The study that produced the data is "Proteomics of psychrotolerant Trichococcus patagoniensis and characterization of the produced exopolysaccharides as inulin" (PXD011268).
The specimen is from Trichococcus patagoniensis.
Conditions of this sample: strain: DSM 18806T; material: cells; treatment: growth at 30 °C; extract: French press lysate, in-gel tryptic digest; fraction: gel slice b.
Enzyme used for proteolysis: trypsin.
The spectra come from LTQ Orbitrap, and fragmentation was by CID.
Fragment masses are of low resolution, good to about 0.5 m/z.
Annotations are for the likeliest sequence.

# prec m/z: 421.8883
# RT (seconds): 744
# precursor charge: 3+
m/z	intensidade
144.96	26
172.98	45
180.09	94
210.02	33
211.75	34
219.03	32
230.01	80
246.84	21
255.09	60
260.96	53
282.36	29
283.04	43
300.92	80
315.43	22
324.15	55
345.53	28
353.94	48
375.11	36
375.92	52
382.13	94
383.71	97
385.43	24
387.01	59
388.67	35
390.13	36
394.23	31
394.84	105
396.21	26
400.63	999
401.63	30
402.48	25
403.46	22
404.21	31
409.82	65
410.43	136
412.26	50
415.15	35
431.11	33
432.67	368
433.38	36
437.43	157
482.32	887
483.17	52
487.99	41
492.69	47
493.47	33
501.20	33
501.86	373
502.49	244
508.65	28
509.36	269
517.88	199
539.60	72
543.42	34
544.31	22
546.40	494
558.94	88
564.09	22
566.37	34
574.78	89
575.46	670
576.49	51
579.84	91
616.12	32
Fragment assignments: 432.67 = y7++ | 482.32 = y8++ | 517.88 = y9++ | 546.40 = y10++ | 574.78 = y11++ | 383.71 = y11+++ | 172.98 = b2 | 230.01 = b3 | 300.92 = b4 | 382.13 = b5-H2O
Rank 1: DGGAVNYRGQVK
Match confidence: 99%
Other candidates: -
Modified residues: none; Calculated mass: 1262.6367 Da; Mass error: +5.0 ppm; Bond coverage: 5 of 11; Protein match: Iron-regulated ABC transporter membrane component SufB (C8U37_11210, A0A2T5IIW4); Residues: 349-360